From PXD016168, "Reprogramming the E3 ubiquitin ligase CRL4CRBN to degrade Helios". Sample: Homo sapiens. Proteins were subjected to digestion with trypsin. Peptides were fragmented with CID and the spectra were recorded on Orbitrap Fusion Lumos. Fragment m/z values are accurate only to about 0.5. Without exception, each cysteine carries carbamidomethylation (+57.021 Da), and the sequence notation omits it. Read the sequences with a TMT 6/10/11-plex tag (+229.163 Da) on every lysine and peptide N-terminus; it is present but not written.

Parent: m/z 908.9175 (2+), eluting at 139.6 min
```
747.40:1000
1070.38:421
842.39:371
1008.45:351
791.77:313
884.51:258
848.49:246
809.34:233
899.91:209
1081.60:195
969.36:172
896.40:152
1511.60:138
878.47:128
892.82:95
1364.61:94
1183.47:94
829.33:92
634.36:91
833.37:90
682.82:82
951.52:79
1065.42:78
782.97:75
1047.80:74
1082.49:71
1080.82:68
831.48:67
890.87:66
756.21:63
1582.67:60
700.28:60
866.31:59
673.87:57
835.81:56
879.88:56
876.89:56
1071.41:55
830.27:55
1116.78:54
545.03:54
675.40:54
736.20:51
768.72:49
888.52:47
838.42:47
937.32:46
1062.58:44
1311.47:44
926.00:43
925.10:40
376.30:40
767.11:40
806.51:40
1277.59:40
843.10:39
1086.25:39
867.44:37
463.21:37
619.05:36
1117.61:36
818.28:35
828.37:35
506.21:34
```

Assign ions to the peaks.
809.34 -> y8, 969.36 -> y9, 1070.38 -> y10, 1183.47 -> y11, 1311.47 -> y12, 506.21 -> b2, 634.36 -> b3, 747.40 -> b4, 848.49 -> b5, 1008.45 -> b6, 1065.42 -> b7, 1277.59 -> b9, 1364.61 -> b10, 1511.60 -> b11, 1582.67 -> b12, 831.48 -> b5-17, 899.91 -> prec-18^2+, 1071.41 -> y10 13C

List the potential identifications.
EFQITCGPDSFATD
Conf.: high, 99%
Lower-ranked matches: n/a

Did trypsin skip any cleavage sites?
No site was missed.

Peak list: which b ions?
b2, b3, b4, b5, b6, b7, b9, b10, b11 and b12.

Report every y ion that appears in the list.
y8, y9, y10, y11 and y12.